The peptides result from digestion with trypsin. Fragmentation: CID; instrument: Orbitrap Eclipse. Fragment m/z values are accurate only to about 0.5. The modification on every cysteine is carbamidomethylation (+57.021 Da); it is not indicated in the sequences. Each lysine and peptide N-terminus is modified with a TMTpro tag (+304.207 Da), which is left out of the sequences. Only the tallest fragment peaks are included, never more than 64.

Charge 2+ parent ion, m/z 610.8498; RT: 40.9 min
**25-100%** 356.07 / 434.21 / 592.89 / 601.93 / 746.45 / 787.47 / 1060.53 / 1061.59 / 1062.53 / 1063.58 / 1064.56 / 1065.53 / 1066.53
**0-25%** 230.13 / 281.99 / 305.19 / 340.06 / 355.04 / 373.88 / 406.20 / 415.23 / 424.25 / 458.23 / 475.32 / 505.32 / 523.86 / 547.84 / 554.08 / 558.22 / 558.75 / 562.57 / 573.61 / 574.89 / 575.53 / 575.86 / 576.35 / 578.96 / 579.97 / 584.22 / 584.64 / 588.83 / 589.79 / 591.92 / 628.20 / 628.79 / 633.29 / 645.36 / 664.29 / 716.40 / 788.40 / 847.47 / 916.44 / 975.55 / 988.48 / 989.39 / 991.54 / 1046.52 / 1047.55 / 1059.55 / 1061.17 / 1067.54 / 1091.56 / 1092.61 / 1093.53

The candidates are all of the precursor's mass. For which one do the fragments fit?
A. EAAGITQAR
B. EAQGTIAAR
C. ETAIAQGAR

Choice A (EAAGITQAR). Looking at matched b and y ions, we get 14 for A, 8 for B and 4 for C.

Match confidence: 99%
Labelled peaks:
406.20 → a1+
434.21 → b1+
458.23 → y4-NH3+
475.32 → y4+
505.32 → b2+
558.22 → b3-H2O+
576.35 → b3+
601.93 → precursor-H2O++
633.29 → b4+
645.36 → y6+
716.40 → y7+
746.45 → b5+
787.47 → y8+
788.40 → y8+ M+1
847.47 → b6+
975.55 → b7+
1046.52 → b8+
1047.55 → b8+ M+1